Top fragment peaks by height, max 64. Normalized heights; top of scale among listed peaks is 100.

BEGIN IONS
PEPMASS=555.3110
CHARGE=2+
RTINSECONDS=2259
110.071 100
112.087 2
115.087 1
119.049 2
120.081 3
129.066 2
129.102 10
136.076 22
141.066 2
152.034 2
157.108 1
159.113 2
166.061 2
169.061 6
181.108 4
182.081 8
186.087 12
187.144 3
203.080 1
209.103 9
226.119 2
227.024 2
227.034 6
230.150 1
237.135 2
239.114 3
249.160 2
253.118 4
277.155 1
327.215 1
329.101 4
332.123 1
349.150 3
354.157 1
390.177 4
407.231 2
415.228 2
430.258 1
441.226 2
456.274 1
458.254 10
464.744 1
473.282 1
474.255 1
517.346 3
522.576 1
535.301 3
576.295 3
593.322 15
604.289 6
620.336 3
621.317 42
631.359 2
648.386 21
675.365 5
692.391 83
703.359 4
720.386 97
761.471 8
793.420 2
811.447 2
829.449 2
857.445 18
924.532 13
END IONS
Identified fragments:
ion	m/z
y4	517.346
y5 +M	648.386
y6 +I	761.471
y7 +Y	924.532
b2 +GQ	186.087
b3 +Y	349.150
y5-NH3	631.359
b2-NH3	169.061
b3-NH3	332.123
imm R-NH3	112.087
imm Y	136.076
Likeliest peptide: GQYIMTKRL, near certain
Formula: C49H84N14O13S | Calculated mass: 1108.6063 Da | Error: +1.0 ppm | Intensity explained: 16% | Bonds covered: 4 of 8 | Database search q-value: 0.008 | Stretches of unproven order: G1-Q2, T6-L9
Likely interfering peptide: RVAMYVHAY [z=2] - y1 182.081, y2 253.118, b3 327.215, y3 390.177, b4 458.254, b5 621.317, b6 720.386, b7 857.445

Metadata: The sample material stems from Homo sapiens. Recorded for this sample: material: lung tumor tissue; clinical group: non-small cell lung carcinoma; extract: MHC class I immunoprecipitation (W6/32), eluted peptides. Keep in mind that nobody digested this sample with a protease before measuring it. Instrument of acquisition: orbitrap.